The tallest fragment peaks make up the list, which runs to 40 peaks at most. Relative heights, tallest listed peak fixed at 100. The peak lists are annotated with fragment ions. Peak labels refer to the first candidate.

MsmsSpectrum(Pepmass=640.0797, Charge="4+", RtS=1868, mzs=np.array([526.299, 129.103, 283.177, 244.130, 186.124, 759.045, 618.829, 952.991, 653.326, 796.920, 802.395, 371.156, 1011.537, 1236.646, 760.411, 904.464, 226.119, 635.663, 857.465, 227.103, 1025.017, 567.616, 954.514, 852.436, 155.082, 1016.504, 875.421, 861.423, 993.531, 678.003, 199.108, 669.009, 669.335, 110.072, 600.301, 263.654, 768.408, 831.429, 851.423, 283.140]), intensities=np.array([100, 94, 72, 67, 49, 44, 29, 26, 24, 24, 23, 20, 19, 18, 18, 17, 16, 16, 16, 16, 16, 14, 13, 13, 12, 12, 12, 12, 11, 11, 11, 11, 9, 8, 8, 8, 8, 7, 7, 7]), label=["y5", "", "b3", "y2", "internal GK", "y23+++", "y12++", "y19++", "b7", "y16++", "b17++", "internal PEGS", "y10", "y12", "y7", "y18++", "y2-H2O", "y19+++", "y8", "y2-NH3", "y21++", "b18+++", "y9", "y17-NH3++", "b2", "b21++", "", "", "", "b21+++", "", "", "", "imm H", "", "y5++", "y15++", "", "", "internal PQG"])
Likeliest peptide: PGKPEGSPSQGGNKPQGPPPHPGKPQ (prob. 99%)
Mods: none | Error: +2.5 ppm | Explained intensity: 80% | Backbone bonds with an ion: 14 of 25 | Stretches of unproven order: P1-G2, P4-E5, G6-S7, S9-Q10, G12-K14, P15-Q16, P20-H21, P22-K24, P25-Q26

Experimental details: The sample comes from Homo sapiens. Sample conditions: material: stimulated saliva; extract: LysC and trypsin digest; method: nano-LC C18 reversed phase, Q Exactive HF, top12 DDA HCD. MS/MS fragmentation: HCD.